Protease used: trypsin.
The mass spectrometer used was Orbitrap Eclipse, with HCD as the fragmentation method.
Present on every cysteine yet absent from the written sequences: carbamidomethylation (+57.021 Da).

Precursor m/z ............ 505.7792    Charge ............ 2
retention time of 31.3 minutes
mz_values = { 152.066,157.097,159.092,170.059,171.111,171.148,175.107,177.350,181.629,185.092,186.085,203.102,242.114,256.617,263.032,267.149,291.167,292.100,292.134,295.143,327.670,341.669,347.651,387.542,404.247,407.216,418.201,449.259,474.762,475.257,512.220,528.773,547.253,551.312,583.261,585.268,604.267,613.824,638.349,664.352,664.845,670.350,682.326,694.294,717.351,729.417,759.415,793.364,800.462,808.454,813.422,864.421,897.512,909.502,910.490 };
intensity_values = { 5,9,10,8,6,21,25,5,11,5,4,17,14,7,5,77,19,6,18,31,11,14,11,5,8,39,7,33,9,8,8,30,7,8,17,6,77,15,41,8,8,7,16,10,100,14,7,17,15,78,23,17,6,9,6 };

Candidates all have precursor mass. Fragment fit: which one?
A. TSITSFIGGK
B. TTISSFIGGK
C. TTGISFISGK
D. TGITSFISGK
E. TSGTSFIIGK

Answer: C
Per candidate, the matched b and y ions number 1 for A, 3 for B, 7 for C, 5 for D and 1 for E.

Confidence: 99%
Fragment annotation:
175.107 → a(2)+
185.092 → b(2)-H2O+
203.102 → b(2)+
242.114 → b(3)-H2O+
291.167 → y(3)+
404.247 → y(4)+
551.312 → y(5)+
638.349 → y(6)+
808.454 → y(8)+
909.502 → y(9)+